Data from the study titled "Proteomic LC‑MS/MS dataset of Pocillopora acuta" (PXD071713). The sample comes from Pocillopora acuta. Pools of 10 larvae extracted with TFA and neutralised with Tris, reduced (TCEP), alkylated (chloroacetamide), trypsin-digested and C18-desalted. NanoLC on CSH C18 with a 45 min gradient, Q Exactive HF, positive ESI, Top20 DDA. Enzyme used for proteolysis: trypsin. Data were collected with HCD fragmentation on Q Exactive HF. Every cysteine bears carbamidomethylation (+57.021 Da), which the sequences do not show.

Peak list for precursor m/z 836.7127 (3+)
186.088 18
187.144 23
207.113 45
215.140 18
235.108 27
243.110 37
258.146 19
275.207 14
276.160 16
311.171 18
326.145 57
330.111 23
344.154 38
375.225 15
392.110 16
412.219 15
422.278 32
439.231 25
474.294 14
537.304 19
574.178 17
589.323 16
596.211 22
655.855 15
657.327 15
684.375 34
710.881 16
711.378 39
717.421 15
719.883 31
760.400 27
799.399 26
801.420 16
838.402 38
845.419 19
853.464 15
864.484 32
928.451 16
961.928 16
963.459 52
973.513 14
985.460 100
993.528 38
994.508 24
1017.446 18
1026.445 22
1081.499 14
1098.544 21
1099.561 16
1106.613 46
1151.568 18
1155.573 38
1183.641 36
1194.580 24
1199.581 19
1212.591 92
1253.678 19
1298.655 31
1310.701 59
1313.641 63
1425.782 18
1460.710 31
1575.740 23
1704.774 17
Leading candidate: GGQTIEAM(+15.99)EDFTGGLGEDFDFKK (confidence 99%)
PTMs: oxidation on M8; Chemical formula: C109H162N26O40S; Monoisotopic mass: 2507.1162 Da; Backbone bonds with an ion: 19 of 22; Observed mass: 2507.116 Da; Stretches of unproven order: G1-Q3
Explained peaks: y2+ at 275.207 | y3+ at 422.278 | y4+ at 537.304 | y5+ at 684.375 | y6+ at 799.399 | y7+ at 928.451 | y8+ at 985.460 | y9+ at 1098.544 | y10+ at 1155.573 | y11+ at 1212.591 | y12+ at 1313.641 | y13+ at 1460.710 | y14+ at 1575.740 | y15+ at 1704.774 | y17++ at 961.928 | y18++ at 1026.445 | b3+ at 243.110 | b4+ at 344.154 | b7+ at 657.327 | y11-H2O+ at 1194.580 | y18-H2O++ at 1017.446 | b4-H2O+ at 326.145 | b5-H2O+ at 439.231 | int. GQ at 186.088 | int. TI-CO at 187.144 | int. TI at 215.140 | int. M(+15.99)ED at 392.110